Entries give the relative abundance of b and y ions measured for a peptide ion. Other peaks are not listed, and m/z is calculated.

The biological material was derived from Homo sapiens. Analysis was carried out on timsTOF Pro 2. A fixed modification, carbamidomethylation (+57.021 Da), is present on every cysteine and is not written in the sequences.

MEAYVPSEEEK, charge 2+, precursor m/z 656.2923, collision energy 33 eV
276.155 96 y_2
332.127 99 b_3
405.198 16 y_3
594.259 50 b_5
621.273 47 y_5
691.312 29 b_6
718.325 53 y_6
778.344 100 b_7
817.394 33 y_7
980.457 71 y_8
1036.429 13 b_9
1051.494 14 y_9

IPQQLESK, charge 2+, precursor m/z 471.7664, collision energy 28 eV
234.145 91 y_2
467.261 46 b_4
476.271 59 y_4
604.330 70 y_5
709.388 70 b_6
732.389 89 y_6
796.420 77 b_7
829.441 100 y_7

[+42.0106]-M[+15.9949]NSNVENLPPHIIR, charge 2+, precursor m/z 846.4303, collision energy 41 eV
288.203 55 y_2
304.096 55 b_2
391.128 46 b_3
401.287 36 y_3
505.171 26 b_4
538.346 33 y_4
604.240 47 b_5
635.399 22 y_5
732.452 100 y_6
733.282 29 b_6
845.536 22 y_7
847.325 11 b_7
959.578 41 y_8
960.409 23 b_8
1088.621 48 y_9
1187.690 11 y_10